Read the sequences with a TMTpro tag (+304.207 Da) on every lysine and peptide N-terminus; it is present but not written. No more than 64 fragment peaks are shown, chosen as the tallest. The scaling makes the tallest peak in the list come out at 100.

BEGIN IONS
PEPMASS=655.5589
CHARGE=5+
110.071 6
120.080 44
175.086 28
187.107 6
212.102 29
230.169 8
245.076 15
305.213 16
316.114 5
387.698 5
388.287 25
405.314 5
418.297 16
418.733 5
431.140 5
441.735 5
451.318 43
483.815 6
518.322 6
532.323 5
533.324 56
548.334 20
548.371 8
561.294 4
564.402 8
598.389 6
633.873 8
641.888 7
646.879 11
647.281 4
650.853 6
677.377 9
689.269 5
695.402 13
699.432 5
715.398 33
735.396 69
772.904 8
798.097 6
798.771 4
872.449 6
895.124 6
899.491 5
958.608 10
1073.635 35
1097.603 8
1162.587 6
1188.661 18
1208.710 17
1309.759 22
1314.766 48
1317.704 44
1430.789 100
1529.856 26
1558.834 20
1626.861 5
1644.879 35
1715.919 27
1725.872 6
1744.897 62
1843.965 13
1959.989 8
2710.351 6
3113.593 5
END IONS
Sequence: IDW[Oxidation]FKDEADVLEDDRTHIK
Reliability: 90%
PTMs: oxidation on W3 | Elemental formula: C128[13C]21H232N30[15N]6O45 | Monoisotopic mass: 3272.7499 Da | Precursor error: +2.5 ppm | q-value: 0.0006 | Protein: Titin (Ttn, A2ASS6) | Taxon: Mus musculus | Measured neutral mass: 3272.758 Da | Stretches of unproven order: R15-H17
Fragment annotation: {"1430.789": "y(9)", "735.396": "b(3)", "1744.897": "b(9)", "533.324": "b(2)", "1314.766": "b(5)", "120.080": "imm. F", "1317.704": "y(8)", "451.318": "y(1)", "1073.635": "y(6)", "1644.879": "y(11)", "715.398": "b(6)^2", "1715.919": "y(12)", "1529.856": "y(10)", "1558.834": "b(7)", "548.334": "KD internal", "1188.661": "y(7)", "305.213": "cleaved tag", "418.297": "b(1)", "245.076": "DE internal", "695.402": "FKD internal", "1843.965": "b(10)", "958.608": "y(5)", "677.377": "KDE internal", "1959.989": "y(14)", "564.402": "y(2)", "110.071": "imm. H", "2710.351": "b(17)", "798.097": "y(15)^3", "1626.861": "y(11)-H2O", "316.114": "DEA internal", "431.140": "DEAD internal"}

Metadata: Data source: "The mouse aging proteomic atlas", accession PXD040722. The sample is from Mus musculus. The sample: strain: C57BL/6J; genotype: wild type; mixed in run: ages 6, 15, 24 and 30 months. Proteolytic enzyme: trypsin. Note that the instrument was Orbitrap Fusion Lumos.